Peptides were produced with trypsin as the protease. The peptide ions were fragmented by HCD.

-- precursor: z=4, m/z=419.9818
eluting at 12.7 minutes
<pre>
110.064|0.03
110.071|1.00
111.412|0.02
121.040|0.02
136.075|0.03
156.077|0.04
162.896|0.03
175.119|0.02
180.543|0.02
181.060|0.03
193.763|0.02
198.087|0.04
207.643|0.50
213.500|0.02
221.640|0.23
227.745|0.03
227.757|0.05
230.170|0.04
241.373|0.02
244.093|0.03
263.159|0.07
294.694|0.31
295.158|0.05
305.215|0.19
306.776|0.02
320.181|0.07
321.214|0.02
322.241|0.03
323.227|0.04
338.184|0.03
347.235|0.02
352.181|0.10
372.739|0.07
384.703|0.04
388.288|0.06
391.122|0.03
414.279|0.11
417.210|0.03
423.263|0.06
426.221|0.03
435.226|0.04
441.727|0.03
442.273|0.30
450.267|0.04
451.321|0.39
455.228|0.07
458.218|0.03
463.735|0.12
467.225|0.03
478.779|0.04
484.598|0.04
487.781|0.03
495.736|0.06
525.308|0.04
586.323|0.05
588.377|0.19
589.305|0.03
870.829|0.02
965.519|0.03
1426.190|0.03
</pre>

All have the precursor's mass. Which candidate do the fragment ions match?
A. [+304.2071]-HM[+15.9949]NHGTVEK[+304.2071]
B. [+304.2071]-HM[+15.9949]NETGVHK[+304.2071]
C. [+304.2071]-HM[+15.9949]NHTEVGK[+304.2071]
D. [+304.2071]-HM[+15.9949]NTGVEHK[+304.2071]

Candidate B. For the b and y ions, the match counts are 7 for A, 13 for B, 7 for C and 9 for D.

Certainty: high, 99%
Explained peaks:
ion	m/z
imm(H)	110.071
b1++	221.640
internal-NE	244.093
y2++	294.694
b2++	295.158
tag ion	305.215
b3++	352.181
y4++	372.739
a1	414.279
y5++	423.263
b1	442.273
y1	451.321
b5-H2O++	458.218
b5++	467.225
y6-H2O++	478.779
y6++	487.781
b6++	495.736
b2-CH4SO	525.308
y2	588.377
b2	589.305